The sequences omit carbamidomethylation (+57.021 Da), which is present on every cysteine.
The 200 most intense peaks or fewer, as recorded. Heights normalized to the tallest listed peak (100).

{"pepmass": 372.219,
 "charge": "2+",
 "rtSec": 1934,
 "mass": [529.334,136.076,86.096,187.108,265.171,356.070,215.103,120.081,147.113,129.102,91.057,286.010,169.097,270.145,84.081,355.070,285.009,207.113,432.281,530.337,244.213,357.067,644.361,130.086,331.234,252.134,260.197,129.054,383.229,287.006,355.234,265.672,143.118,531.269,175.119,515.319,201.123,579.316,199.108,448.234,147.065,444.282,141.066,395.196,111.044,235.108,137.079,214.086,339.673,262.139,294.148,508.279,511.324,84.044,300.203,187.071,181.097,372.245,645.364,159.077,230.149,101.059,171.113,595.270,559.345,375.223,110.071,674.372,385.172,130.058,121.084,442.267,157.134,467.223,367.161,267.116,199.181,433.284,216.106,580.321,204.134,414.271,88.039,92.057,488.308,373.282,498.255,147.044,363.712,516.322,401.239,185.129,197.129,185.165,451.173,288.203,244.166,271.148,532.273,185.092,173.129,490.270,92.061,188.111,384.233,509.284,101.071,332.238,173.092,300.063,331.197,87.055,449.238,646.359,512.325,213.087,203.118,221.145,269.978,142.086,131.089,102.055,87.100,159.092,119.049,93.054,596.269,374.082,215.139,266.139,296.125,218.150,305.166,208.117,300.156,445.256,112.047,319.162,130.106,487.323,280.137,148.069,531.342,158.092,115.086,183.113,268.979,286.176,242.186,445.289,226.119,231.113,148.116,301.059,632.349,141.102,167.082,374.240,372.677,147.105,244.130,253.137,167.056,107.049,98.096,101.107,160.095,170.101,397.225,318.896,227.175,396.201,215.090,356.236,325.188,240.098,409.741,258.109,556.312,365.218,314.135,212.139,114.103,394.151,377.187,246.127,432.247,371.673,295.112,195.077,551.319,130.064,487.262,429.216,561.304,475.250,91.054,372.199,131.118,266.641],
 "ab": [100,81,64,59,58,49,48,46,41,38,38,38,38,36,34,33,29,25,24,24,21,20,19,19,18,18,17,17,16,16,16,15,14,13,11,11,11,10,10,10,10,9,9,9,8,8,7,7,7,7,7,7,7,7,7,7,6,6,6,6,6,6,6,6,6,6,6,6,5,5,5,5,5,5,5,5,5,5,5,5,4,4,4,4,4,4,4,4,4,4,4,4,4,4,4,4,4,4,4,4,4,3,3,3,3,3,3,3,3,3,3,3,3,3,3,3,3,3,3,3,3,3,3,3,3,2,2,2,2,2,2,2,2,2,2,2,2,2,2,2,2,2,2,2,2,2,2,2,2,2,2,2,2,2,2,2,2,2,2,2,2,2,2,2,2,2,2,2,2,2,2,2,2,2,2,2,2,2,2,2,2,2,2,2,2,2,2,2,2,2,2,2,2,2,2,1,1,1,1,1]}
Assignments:
  147.113 y1 +K
  260.197 y2 +L
  331.234 y3 +A
  432.281 y4 +T
  529.334 y5 +P
  265.171 y5 2+
  644.361 y6 +D
  215.103 b2 +VD
  129.102 y1-H2O
  130.086 y1-NH3
  242.186 y2-H2O
  414.271 y4-H2O
  511.324 y5-H2O
  294.148 b3-H2O
  395.196 b4-H2O
  579.316 b6-H2O
  187.108 a2
  252.134 internal-PTA-H2O
  270.145 internal-PTA
  286.176 internal-TAL
  296.125 internal-DPT-H2O
  314.135 internal-DPT
  383.229 internal-PTAL
  385.172 internal-DPTA
  84.081 imm(K-NH3)
  86.096 imm(L/I)
  88.039 imm(D)
  101.107 imm(K)
  87.100 imm(L/I) M+1
  131.089 y1-NH3 M+1
  148.116 y1 M+1
  188.111 a2 M+1
  216.106 b2 M+1
  253.137 internal-PTA-H2O M+1
  265.672 y5 2+ M+1
  271.148 internal-PTA M+1
  332.238 y3 M+1
  384.233 internal-PTAL M+1
  396.201 b4-H2O M+1
  433.284 y4 M+1
  512.325 y5-H2O M+1
  530.337 y5 M+1
  531.342 y5 M+2
  580.321 b6-H2O M+1
  645.364 y6 M+1
Sequence: VDPTALK
Match confidence: 0.99
Molecular formula: C33H58N8O11; Monoisotopic mass: 742.4225 Da; Intensity explained: 43%; Bond coverage: 6 of 6; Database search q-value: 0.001; Protein match: Aspartate--ammonia ligase, putative (EHI_148470, C4LT17); Residues: 267-273; Species: Entamoeba histolytica; Order not fixed by the main ion series: none

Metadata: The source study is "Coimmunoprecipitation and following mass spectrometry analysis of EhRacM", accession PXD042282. Taxonomy: Entamoeba histolytica HM-1:IMSS. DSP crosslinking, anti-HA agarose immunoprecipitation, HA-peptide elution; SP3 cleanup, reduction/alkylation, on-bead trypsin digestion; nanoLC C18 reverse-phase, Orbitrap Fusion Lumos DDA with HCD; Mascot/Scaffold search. Recorded for this sample: strain: HM-1:IMSS; material: trophozoites; genotype: empty vector (pEhEx-HA mock); treatment: DSP crosslinking; medium: BIS medium; extract: anti-HA co-immunoprecipitation eluate. Protease for the digest: trypsin. Mass spectrometer: Orbitrap Fusion Lumos.